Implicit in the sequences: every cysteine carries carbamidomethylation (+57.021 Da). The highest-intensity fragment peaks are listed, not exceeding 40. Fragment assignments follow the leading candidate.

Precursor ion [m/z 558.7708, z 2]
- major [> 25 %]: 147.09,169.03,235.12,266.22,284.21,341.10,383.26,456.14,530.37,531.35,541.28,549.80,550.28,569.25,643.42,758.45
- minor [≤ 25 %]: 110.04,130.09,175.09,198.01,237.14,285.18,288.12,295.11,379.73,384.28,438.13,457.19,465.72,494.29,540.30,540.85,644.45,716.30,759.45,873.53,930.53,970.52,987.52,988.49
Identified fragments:
147.09: y(1)
284.21: y(2)
383.26: y(3)
530.37: y(4)
643.42: y(5)
758.45: y(6)
379.73: y(6)^2+
873.53: y(7)
930.53: y(8)
465.72: y(8)^2+
987.52: y(9)
494.29: y(9)^2+
130.09: y(1)-NH3
266.22: y(2)-H2O
169.03: b(2)-H2O
341.10: b(4)-H2O
456.14: b(5)-H2O
569.25: b(6)-H2O
716.30: b(7)-H2O
970.52: b(9) or y(9)-NH3
549.80: p-H2O^2+
110.04: Imm-H
457.19: b(5)-H2O 13C
531.35: y(4) 13C
644.45: y(5) 13C
759.45: y(6) 13C
988.49: y(9) 13C
Best match: EGGDDLFVHK [confident]
Molecular formula: C49H73N13O17; Share of listed intensity explained: 76%; Bond coverage: 9 of 9; Protein match: Cold-shock DNA-binding domain protein (Nmar_0527, A9A210); Protein's organism: Nitrosopumilus maritimus; Observed mass: 1115.527 Da; Order not fixed by the main ion series: none

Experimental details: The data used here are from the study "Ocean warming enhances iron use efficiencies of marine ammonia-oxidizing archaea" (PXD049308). The sample derives from Nitrosopumilus maritimus SCM1. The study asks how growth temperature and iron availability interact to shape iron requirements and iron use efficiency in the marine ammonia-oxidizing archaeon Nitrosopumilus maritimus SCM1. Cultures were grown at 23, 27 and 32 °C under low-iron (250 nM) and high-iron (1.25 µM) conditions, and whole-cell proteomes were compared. Experimental condition: strain: SCM1; material: whole cells; medium: trace metal clean medium with 1 mM ammonia. The proteins underwent trypsin digestion. Spectra from Orbitrap Fusion. Low-resolution MS/MS; allow 0.5 m/z on fragment masses.